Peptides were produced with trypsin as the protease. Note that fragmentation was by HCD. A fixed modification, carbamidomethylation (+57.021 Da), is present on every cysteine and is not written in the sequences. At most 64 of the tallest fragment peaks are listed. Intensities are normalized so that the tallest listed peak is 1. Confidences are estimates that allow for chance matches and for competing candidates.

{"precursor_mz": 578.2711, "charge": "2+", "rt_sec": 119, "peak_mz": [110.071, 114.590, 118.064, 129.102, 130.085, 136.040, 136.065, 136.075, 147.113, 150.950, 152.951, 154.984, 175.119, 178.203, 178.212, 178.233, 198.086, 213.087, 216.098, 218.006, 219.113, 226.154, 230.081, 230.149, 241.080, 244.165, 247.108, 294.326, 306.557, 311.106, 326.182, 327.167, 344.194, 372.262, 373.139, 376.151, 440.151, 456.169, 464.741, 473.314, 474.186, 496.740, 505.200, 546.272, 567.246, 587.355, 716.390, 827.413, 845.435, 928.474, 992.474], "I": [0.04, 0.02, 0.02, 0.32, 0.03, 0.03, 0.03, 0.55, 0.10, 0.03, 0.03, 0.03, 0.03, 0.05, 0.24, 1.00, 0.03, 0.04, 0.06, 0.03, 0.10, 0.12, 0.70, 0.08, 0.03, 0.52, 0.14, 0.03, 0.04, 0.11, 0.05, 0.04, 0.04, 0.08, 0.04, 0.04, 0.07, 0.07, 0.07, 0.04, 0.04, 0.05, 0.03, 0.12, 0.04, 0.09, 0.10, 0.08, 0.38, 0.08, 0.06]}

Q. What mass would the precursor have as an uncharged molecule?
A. (m/z − 1.00728) × 2 = 1154.528 Da.

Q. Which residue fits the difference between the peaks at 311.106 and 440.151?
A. The match is glutamate (E): gap 129.045, residue mass 129.043.

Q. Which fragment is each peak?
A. y1 147.113, y2 244.165, y3 372.262, y4 473.314, y5 587.355, y6 716.390, y7 845.435, y8 992.474, y8++ 496.740, b2 311.106, b3 440.151, y1-H2O 129.102, y1-NH3 130.085, y2-H2O 226.154, y7-H2O 827.413, y8-CH4SO 928.474, y8-CH4SO++ 464.741, b2-CH4SO 247.108, b3-CH4SO 376.151, p-CH4SO++ 546.272, internal NTK-H2O 326.182, internal NTK 344.194, internal EEN 373.139, internal EENT 474.186, imm(Y) 136.075

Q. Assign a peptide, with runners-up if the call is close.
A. YM[+15.9949]EENTKPK
Confidence in the match: confident, 99%

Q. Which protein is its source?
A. Calcineurin-binding protein 1 (CABIN1, F4JV59), residues 1805 to 1813; number of other genes with the same peptide: 3.

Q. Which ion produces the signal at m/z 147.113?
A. m/z 147.113 corresponds to y1, i.e. the last residue (K), charge 1+.